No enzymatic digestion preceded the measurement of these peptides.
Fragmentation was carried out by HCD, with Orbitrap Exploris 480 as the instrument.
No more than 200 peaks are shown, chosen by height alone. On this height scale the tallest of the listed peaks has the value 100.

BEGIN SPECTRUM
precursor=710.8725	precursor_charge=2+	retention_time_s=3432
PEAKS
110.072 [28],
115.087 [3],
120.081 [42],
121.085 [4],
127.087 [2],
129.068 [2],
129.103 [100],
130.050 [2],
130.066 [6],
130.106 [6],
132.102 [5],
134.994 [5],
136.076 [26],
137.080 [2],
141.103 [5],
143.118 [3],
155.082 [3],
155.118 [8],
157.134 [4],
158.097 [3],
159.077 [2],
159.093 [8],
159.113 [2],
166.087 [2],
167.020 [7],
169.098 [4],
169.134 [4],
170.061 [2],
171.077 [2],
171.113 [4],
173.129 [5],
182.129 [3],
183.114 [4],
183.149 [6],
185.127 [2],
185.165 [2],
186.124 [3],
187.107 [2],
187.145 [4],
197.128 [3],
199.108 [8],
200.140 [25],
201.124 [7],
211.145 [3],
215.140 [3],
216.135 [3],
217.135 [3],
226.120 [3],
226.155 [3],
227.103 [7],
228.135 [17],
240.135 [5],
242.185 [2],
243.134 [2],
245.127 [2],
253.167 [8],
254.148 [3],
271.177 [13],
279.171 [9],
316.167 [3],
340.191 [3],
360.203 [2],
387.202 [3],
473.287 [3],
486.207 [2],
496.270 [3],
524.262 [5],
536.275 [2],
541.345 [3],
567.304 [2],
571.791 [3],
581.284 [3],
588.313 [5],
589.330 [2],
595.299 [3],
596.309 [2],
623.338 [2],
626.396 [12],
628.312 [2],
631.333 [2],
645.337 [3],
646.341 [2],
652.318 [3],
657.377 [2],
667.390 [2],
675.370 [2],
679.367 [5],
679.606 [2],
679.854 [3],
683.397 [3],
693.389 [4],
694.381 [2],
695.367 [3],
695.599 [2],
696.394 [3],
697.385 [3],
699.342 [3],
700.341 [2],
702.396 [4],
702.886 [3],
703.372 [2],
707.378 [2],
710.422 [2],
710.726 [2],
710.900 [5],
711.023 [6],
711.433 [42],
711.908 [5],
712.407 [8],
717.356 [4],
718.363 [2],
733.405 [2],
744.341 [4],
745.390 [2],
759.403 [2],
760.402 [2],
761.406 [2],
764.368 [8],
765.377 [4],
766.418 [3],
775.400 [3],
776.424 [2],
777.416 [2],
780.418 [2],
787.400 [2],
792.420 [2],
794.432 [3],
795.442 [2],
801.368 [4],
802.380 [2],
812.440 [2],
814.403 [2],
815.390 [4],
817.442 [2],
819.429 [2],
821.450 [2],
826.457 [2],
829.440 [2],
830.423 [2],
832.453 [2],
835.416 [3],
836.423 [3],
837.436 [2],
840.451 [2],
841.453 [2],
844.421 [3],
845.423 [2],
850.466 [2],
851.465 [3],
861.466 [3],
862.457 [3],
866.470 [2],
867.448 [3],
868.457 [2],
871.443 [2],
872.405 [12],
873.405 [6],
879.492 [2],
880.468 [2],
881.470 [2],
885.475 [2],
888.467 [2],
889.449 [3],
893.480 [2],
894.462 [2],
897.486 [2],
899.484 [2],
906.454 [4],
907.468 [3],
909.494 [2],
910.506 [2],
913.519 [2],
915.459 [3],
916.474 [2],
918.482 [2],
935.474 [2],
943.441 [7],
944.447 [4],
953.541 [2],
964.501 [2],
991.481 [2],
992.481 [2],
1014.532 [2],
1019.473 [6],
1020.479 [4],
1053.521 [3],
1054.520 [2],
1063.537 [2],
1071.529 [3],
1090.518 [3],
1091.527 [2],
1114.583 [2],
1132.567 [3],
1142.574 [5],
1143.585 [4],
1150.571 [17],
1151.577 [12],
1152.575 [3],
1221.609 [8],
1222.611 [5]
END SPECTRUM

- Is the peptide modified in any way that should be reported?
  None.

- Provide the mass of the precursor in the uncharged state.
  1419.730 Da, which is the difference m/z − 1.00728 multiplied by 2.

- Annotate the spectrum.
  110.072 imm H | 120.081 imm F | 121.085 imm F iso1 | 132.102 y1 | 136.076 imm Y | 137.080 imm Y iso1 | 182.129 b2-H2O | 183.114 b2-NH3 | 200.140 b2 | 253.167 b3-H2O | 254.148 b3-NH3 | 271.177 b3 | 279.171 y2 | 316.167 int APF | 387.202 int APFA | 524.262 int PFAAH | 536.275 b11^2 | 571.791 b12^2 | 581.284 int PFAAHG | 645.337 b13^2 | 657.377 b7 | 764.368 y7 | 765.377 y7 iso1 | 776.424 b8-H2O | 777.416 b8-NH3 | 794.432 b8 | 795.442 b8 iso1 | 835.416 y8 | 836.423 y8 iso1 | 851.465 b9 | 906.454 y9 | 1014.532 b10 | 1053.521 y10 | 1054.520 y10 iso1 | 1071.529 b11 | 1114.583 a12 | 1142.574 b12 | 1143.585 b12 iso1 | 1150.571 y11 | 1151.577 y11 iso1 | 1152.575 y11 iso2 | 1221.609 y12 | 1222.611 y12 iso1

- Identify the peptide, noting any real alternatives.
  AKAPFAAHGYGAFL
Assignment confidence: very high, 99%

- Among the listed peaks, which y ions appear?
  y1, y2, y7, y8, y9, y10, y11 and y12.